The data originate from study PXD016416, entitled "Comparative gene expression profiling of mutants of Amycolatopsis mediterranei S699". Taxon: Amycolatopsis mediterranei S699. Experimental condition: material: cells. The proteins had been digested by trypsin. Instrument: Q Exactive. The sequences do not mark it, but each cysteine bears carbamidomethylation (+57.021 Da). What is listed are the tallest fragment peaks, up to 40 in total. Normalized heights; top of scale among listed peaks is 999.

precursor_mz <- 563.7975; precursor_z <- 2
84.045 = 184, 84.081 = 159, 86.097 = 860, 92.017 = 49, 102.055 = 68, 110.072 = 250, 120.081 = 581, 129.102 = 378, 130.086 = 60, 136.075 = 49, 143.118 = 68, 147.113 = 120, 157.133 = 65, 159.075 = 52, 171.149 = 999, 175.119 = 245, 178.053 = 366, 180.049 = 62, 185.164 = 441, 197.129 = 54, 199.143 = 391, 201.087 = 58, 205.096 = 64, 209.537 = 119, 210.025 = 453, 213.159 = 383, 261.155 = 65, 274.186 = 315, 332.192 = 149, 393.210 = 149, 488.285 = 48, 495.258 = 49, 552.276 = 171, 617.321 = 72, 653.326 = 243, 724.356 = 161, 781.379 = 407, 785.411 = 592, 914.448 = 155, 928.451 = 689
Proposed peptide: VVFGATGYAGGK, confident, 99%
Elemental formula: C52H79N13O15
Monoisotopic mass: 1125.5819 Da
Precursor error: -1.3 ppm
Intensity explained: 49%
Precursor neutral mass: 1125.580 Da
Cleavage: one end was not made by the enzyme
Identified fragments: 84.081: K-NH3 immonium, 120.081: F immonium, 129.102: y1-H2O, 130.086: y1-NH3, 136.075: Y immonium, 147.113: y1, 159.075: internal-TG, 171.149: a2, 199.143: b2, 205.096: internal-FG, 261.155: y3, 332.192: y4, 495.258: y5, 552.276: y6, 653.326: y7, 724.356: y8, 781.379: y9, 928.451: y10